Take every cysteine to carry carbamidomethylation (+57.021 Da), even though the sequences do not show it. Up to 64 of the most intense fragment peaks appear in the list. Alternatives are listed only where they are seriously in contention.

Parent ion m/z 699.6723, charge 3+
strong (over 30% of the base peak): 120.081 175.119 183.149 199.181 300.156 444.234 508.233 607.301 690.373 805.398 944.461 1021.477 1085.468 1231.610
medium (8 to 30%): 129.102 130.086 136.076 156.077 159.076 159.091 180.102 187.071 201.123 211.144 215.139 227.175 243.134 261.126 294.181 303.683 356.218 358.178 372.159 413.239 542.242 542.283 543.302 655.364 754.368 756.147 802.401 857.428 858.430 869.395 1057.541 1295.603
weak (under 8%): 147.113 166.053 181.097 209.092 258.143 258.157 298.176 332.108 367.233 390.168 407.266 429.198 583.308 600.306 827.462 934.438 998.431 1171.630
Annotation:
| m/z | ion |
|---|---|
| 175.12 | y1 +R |
| 508.23 | y3 +WM[Oxidation] |
| 607.30 | y4 +V |
| 754.37 | y5 +F |
| 869.40 | y6 +D |
| 998.43 | y7 +E |
| 1085.47 | y8 +S |
| 1295.60 | y10 +PL |
| 187.07 | b2 +AD |
| 300.16 | b3 +L |
| 413.24 | b4 +L |
| 542.28 | b5 +E |
| 655.36 | b6 +L |
| 802.40 | b7 +M[Oxidation] |
| 258.16 | y2-CH4SO |
| 444.23 | y3-CH4SO |
| 543.30 | y4-CH4SO |
| 690.37 | y5-CH4SO |
| 805.40 | y6-CH4SO |
| 934.44 | y7-CH4SO |
| 1021.48 | y8-CH4SO |
| 1231.61 | y10-CH4SO |
| 159.08 | a2 |
| 298.18 | int. PLS |
| 332.11 | int. SED |
| 356.22 | int. LLE |
| 358.18 | int. LM[Oxidation]P |
| 372.16 | int. ELM[Oxidation]-H2O |
| 390.17 | int. ELM[Oxidation] |
| 542.24 | int. PLSED |
| 120.08 | imm. F |
| 159.09 | imm. W |
Proposed sequence: ADLLELM[Oxidation]PLSEDFVWM[Oxidation]R
Probability correct: 99%
Close rivals: none
Intensity explained: 59%
From protein: HAUS augmin-like complex subunit 4 (HAUS4, Q9H6D7)
Taxon: Homo sapiens
Measured neutral mass: 2095.995 Da

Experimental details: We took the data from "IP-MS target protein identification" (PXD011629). Antibody cross-linked to CNBr-activated Sepharose 4B, pull-down from membrane or nuclear extracts; target band excised from Coomassie-stained SDS-PAGE, in-gel digested; LC-MS/MS on Q Exactive or LTQ Orbitrap Velos. Sample details: material: SDS-PAGE gel band of immunoprecipitate; treatment: immunoprecipitation with monoclonal antibody; extract: antibody pull-down, in-gel digest. The protease here was trypsin. Acquired with HCD fragmentation.